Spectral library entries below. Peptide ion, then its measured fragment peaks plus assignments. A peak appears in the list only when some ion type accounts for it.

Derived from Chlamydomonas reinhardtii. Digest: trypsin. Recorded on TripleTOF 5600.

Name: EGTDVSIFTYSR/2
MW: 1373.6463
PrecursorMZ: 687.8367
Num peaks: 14
120.080 18 immonium F
136.074 6 immonium Y
245.126 6 y2-NH3
262.148 6 y2
274.102 6 internal GTD
348.193 6 internal SIF
385.135 50 b4-H2O
403.139 6 b4
425.213 6 y3
526.261 12 y4
673.325 37 y5
873.449 100 y7
972.522 25 y8
1087.532 12 y9
Match probability: 0.99